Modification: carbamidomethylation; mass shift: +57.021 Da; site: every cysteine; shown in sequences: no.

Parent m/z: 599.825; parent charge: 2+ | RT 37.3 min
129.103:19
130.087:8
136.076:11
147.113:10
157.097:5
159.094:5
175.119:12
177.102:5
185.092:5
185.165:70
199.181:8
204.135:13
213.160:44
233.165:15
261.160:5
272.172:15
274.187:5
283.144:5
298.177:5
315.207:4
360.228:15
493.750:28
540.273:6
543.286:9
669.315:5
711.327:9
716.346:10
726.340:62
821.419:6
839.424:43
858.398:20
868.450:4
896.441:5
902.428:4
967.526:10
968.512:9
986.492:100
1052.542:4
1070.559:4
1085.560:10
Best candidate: LVFLGEQSVGK plus a sodium ion in place of a proton (+21.982 Da), site not determined [0.90]
What each peak is: 129.103: y1-H2O | 130.087: y1-NH3 | 147.113: y1 | 157.097: int(VG) | 185.165: a2 | 204.135: y2 | 213.160: b2 | 233.165: int(FL-CO) | 261.160: int(FL) | 360.228: b3 | 493.750: y9++ | 543.286: y10++ | 669.315: y6 | 726.340: y7 | 821.419: y8-H2O | 839.424: y8 | 868.450: a8 | 896.441: b8 | 986.492: y9 | 1052.542: b10 | 1085.560: y10

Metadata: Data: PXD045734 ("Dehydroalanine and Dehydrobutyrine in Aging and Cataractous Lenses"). This one is from Homo sapiens. Recorded for this sample: material: lens fiber cells; extract: urea-insoluble fraction. Digestion enzyme: trypsin. Fragmentation: HCD; instrument: Q Exactive.